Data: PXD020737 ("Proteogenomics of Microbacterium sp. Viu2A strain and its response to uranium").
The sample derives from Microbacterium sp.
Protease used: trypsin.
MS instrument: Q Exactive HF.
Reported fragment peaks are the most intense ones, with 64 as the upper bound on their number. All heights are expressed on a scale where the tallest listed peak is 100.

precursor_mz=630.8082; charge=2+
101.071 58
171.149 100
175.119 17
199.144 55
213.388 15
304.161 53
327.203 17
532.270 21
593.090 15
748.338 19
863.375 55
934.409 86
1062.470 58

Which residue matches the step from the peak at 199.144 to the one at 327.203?
Difference 128.059, in line with glutamine (Q) (residue mass 128.059).

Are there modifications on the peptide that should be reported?
None.

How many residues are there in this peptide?
Residues: 11.

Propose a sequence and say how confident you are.
#1 VVQADSELDER [very strong]

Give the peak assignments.
Q immonium: 101.071
a2: 171.149
y1: 175.119
b2: 199.144
y2: 304.161
b3: 327.203
y4: 532.270
y7: 863.375
y8: 934.409
y9: 1062.470

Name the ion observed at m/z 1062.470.
That's y9 at m/z 1062.470, in other words the last 9 residues (QADSELDER), charge 1+.

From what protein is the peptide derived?
Response regulator transcription factor (NMQ05_13705, A0ACD4B3B3, Microbacterium maritypicum), residues 119 to 129.